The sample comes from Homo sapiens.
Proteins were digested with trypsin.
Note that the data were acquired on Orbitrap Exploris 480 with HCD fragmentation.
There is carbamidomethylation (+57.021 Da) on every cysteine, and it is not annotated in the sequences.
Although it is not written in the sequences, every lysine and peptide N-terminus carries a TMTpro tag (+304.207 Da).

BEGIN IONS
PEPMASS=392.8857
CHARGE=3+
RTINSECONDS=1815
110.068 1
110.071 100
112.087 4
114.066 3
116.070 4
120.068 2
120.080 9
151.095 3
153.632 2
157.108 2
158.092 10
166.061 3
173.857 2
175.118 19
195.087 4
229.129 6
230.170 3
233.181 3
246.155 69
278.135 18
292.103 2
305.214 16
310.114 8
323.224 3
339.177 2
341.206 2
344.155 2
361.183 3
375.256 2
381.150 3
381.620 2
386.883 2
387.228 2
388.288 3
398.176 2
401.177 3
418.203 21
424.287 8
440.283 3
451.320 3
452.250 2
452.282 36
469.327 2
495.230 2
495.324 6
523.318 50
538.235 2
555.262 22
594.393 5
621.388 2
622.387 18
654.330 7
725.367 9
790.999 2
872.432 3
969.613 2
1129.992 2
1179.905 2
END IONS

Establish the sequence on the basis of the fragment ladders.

The precursor sits at m/z 392.8857 with charge 3+, so the neutral mass is 1175.635 Da.

Series: y; read from: C-terminus; start: water plus a proton (19.018):
y1 175.118: +156.100 = R
y2 246.155: +71.037 = A
y3 361.183: +115.028 = D
y4 418.203: +57.020 = G
y5 555.262: +137.059 = H
y6 654.330: +99.068 = V
y7 725.367: +71.037 = A
Taking the last y ion from MH+ leaves 451.28 = F with the terminal +304.21

Take a proton (1.007) as the start and read the b series from the N-terminus:
b1 452.282: +451.275 = F with the terminal +304.21
b2 523.318: +71.036 = A
b3 622.387: +99.069 = V

Peptide match FAVHGDAR; calc. mass 1175.637 Da.

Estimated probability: 0.99
What each peak is: [(110.071, "imm(H)"), (112.087, "imm(R-NH3)"), (120.080, "imm(F)"), (157.108, "y1-H2O"), (158.092, "y1-NH3"), (175.118, "y1"), (195.087, "int(HG)"), (229.129, "y2-NH3"), (246.155, "y2"), (278.135, "y5^2"), (305.214, "tag ion"), (310.114, "int(HGD)"), (344.155, "y3-NH3"), (361.183, "y3"), (381.150, "int(HGDA)"), (386.883, "p-H2O^3"), (401.177, "y4-NH3"), (418.203, "y4"), (424.287, "a1"), (452.282, "b1"), (495.324, "a2"), (523.318, "b2"), (538.235, "y5-NH3"), (555.262, "y5"), (594.393, "a3"), (622.387, "b3"), (654.330, "y6"), (725.367, "y7")]